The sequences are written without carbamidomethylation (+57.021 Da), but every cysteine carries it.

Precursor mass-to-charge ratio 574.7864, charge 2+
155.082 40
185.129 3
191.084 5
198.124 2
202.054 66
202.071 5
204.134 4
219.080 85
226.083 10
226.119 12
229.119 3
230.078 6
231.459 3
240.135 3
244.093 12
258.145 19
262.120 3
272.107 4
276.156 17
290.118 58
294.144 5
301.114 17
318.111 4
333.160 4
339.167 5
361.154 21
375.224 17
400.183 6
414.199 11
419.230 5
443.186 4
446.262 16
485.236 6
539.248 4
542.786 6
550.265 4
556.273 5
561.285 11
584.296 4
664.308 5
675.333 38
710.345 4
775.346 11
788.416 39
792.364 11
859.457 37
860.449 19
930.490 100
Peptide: AM[Oxidation]AAINDAVEK
How sure: 0.99
Calculated mass: 1147.5543 Da
Mass error: +3.4 ppm
Explained intensity: 75%
Cleavages seen: 8 of 10
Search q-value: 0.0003
Protein match: Uncharacterized protein (THAPSDRAFT_10417, B8LCK9)
Protein positions: 205-215
Peak labels: 276.156 is y2, 375.224 is y3, 446.262 is y4, 561.285 is y5, 675.333 is y6, 788.416 is y7, 859.457 is y8, 930.490 is y9, 219.080 is b2, 290.118 is b3, 361.154 is b4, 258.145 is y2-H2O, 155.082 is b2-CH4SO, 226.119 is b3-CH4SO, 272.107 is b3-H2O, 710.345 is b8-CH4SO, 191.084 is a2, 262.120 is a3, 333.160 is a4, 542.786 is parent-CH4SO^2+, 185.129 is internal-AI, 229.119 is internal-VE, 230.078 is internal-ND, 301.114 is internal-NDA, 400.183 is internal-NDAV, 414.199 is internal-AIND

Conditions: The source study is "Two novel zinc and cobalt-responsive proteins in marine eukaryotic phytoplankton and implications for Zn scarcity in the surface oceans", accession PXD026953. Log-phase biomass pooled from duplicate cultures; SDS/HEPES lysis, DTT/iodoacetamide, magnetic bead (SP3-like) cleanup, overnight trypsin digestion; reverse-phase LC-MS/MS on a Q Exactive, technical triplicate injections, spectral counting. The sample: organism: Thalassiosira pseudonana; strain: CCMP1335; material: whole cells; treatment: cobalt added (no zinc); time: log phase; medium: EDTA-buffered trace metal seawater medium. The proteins were cleaved with trypsin. Spectra were acquired on Q Exactive.